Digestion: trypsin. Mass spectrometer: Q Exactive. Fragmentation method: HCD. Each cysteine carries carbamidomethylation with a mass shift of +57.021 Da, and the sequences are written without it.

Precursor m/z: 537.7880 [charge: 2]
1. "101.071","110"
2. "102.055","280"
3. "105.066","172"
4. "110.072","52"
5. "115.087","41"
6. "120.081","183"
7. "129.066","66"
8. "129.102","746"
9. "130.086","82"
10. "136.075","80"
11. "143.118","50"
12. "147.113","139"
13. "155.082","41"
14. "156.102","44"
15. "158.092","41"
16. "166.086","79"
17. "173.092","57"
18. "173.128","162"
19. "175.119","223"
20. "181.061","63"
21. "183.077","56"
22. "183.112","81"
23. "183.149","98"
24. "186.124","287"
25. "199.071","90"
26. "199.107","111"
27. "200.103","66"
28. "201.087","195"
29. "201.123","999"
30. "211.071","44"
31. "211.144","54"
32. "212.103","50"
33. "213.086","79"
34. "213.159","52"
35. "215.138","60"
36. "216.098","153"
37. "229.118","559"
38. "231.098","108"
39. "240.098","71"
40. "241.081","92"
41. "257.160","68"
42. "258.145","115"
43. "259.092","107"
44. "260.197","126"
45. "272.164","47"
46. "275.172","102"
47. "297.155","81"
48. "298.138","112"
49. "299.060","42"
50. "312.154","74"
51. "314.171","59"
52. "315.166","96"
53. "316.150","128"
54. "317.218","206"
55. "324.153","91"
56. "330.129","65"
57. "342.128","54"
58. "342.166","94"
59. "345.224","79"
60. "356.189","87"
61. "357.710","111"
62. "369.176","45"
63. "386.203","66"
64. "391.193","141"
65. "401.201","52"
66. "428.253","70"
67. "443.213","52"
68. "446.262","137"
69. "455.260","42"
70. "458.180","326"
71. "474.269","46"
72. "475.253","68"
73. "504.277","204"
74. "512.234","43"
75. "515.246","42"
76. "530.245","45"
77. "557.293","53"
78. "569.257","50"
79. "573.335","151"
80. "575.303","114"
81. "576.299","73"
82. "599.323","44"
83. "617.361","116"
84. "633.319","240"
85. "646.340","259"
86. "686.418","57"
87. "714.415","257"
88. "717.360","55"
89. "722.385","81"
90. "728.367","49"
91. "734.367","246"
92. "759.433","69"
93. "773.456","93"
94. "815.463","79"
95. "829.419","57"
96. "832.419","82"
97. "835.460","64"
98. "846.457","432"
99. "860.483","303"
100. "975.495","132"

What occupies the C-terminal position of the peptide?
That is leucine or isoleucine (L/I).

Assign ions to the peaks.
201.123 = a(2), 229.118 = b(2), 846.457 = y(8), 102.055 = immonium E, 646.340 = y(6), 317.218 = y(3), 446.262 = y(4), 975.495 = y(9), 316.150 = b(3), 260.197 = y(2), 575.303 = y(5), 298.138 = b(3)-18, 315.166 = int EGK, 297.155 = int EGK-18, 428.253 = y(4)-18, 330.129 = int AEE, 314.171 = int LAE, 557.293 = y(5)-18, 443.213 = int LAEE, 401.201 = int ESLA

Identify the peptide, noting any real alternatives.
VESLAEEGKI (confidence 99%)

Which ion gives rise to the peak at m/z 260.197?
The ion y(2) gives the peak at m/z 260.197; it corresponds to the last 2 residues (KI), charge 1+.

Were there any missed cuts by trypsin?
The count is 1, after K9.